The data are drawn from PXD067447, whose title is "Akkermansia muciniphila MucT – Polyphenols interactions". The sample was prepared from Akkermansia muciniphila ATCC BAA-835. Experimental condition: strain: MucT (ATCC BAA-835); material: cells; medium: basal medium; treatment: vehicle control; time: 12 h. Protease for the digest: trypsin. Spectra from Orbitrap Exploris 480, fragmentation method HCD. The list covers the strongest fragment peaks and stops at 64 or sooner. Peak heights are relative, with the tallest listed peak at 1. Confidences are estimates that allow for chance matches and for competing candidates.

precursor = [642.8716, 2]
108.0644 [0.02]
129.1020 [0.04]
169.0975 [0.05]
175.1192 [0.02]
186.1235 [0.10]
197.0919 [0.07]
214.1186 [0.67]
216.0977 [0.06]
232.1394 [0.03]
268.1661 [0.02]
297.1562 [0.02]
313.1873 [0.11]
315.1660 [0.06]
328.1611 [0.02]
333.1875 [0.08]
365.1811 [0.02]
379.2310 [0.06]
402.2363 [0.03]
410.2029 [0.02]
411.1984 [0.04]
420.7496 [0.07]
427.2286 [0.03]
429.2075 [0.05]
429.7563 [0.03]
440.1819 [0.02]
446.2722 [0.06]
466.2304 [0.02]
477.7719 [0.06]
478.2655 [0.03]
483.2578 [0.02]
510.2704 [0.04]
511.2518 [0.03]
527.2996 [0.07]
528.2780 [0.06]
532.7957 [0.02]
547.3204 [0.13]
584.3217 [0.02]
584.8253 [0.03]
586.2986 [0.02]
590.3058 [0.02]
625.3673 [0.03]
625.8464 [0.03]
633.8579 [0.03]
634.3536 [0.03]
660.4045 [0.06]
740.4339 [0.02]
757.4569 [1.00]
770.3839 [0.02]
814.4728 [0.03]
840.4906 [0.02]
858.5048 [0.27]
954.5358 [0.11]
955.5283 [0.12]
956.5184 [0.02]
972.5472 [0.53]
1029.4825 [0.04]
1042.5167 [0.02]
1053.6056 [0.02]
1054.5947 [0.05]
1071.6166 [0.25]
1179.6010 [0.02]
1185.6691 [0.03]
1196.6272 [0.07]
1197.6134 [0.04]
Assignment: VNVNTPITITGR - probable
Error: +6.9 ppm
Share of listed intensity explained: 86%
Backbone bonds with an ion: 11 of 11
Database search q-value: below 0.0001
Protein match: Ribosome hibernation promoting factor (Amuc_0999, B2UQU2)
Position in protein: 4-15
Matched peaks: y_1 (175.1192) | a_2 (186.1235) | b_2-NH3 (197.0919) | b_2 (214.1186) | NT internal (216.0977) | y_2 (232.1394) | VNT-H2O internal (297.1562) | b_3 (313.1873) | VNT internal (315.1660) | NVN internal (328.1611) | y_3 (333.1875) | y_7++ (379.2310) | b_4-NH3 (410.2029) | y_8-H2O++ (420.7496) | b_4 (427.2286) | NVNT internal (429.2075) | y_8++ (429.7563) | y_4 (446.2722) | y_9-H2O++ (477.7719) | y_9-NH3++ (478.2655) | b_5-H2O (510.2704) | b_5-NH3 (511.2518) | b_5 (528.2780) | y_5 (547.3204) | y_11-NH3++ (584.8253) | p-H2O++ (633.8579) | p-NH3++ (634.3536) | y_6 (660.4045) | y_7-NH3 (740.4339) | y_7 (757.4569) | y_8-H2O (840.4906) | y_8 (858.5048) | y_9-H2O (954.5358) | y_9-NH3 (955.5283) | y_9 (972.5472) | y_10-NH3 (1054.5947) | y_10 (1071.6166) | y_11 (1185.6691)